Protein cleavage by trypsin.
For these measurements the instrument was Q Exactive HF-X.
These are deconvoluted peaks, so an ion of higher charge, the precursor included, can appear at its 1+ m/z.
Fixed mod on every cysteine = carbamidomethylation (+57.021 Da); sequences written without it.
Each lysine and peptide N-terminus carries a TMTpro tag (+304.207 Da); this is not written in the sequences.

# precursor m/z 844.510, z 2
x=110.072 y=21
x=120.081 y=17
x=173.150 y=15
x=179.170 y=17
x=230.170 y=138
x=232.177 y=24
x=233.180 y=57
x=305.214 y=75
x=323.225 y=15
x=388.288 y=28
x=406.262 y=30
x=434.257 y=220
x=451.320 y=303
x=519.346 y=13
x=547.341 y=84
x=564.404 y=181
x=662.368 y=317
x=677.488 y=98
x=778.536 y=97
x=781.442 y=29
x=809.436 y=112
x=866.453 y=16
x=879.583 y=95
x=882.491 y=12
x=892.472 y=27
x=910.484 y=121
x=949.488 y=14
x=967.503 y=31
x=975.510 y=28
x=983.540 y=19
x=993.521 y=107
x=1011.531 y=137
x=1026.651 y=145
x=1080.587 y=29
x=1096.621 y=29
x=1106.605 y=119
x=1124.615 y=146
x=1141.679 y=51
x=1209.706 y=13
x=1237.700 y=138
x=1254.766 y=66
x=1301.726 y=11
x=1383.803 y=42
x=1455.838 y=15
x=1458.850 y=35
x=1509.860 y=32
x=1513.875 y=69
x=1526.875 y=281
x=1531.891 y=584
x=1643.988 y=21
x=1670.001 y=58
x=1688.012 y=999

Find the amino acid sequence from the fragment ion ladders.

The precursor has m/z 844.510 and charge 2+, which gives a neutral mass of 1687.005 Da.

The y series goes from the C-terminus, and its starting value is water plus a proton (19.018):
y1 451.320: +432.302 = K(+304.21)
y2 564.404: +113.084 = L/I
y3 677.488: +113.084 = L/I
y4 778.536: +101.048 = T
y5 879.583: +101.047 = T
y6 1026.651: +147.068 = F
y7 1141.679: +115.028 = D
y8 1254.766: +113.087 = L/I
The gap from the last y ion to the whole peptide (MH+) is 433.25, which corresponds to E with the terminal +304.21

From the N-terminus, the b series, with one proton (1.007) as its origin:
b1 434.257: +433.250 = E with the terminal +304.21
b2 547.341: +113.084 = L/I
b3 662.368: +115.027 = D
b4 809.436: +147.068 = F
b5 910.484: +101.048 = T
b6 1011.531: +101.047 = T
b7 1124.615: +113.084 = L/I
b8 1237.700: +113.085 = L/I
Final b -> MH+ less water: 432.30 = K(+304.21)

The matching peptide is ELDFTTLLK; 1687.005 Da is its calculated mass. The ladders do not distinguish L from I.

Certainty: 99%
Fragment ions: 120.081 = imm. F | 305.214 = whole tag | 406.262 = a1 | 434.257 = b1 | 451.320 = y1 | 519.346 = a2 | 547.341 = b2 | 564.404 = y2 | 662.368 = b3 | 677.488 = y3 | 778.536 = y4 | 781.442 = a4 | 809.436 = b4 | 879.583 = y5 | 882.491 = a5 | 892.472 = b5-H2O | 910.484 = b5 | 983.540 = a6 | 993.521 = b6-H2O | 1011.531 = b6 | 1026.651 = y6 | 1096.621 = a7 | 1106.605 = b7-H2O | 1124.615 = b7 | 1141.679 = y7 | 1209.706 = a8 | 1237.700 = b8 | 1254.766 = y8 | 1688.012 = prec